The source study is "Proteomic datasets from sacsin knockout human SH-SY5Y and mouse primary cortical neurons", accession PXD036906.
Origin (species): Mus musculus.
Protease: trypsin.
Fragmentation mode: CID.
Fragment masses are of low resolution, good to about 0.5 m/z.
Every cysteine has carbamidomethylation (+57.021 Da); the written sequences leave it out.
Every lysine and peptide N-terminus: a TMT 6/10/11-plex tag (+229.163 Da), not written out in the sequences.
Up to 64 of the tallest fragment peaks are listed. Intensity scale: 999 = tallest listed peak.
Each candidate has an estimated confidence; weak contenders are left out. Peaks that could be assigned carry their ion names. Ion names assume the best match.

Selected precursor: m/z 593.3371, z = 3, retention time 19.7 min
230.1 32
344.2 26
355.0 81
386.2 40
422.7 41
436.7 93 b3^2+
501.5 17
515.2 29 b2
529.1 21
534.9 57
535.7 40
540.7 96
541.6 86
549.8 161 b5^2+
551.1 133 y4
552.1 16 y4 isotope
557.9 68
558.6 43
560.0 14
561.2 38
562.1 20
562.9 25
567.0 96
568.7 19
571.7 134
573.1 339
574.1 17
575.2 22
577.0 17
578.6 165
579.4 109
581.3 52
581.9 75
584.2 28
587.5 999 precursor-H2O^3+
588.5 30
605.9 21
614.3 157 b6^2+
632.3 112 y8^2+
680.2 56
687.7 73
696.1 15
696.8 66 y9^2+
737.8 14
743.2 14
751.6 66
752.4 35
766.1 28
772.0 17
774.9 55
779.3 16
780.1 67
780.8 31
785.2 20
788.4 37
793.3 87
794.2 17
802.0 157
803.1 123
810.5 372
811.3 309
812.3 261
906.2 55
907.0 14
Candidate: REKPEEFQTR
Match confidence: 0.99
Formula: C72[13C]8H130N20[15N]2O23
Theoretical neutral mass: 1776.9888 Da
Matched intensity: 32%
From protein: Catenin alpha-2 (Ctnna2, Q61301)
Taxon: Mus musculus
Measured neutral mass: 1776.989 Da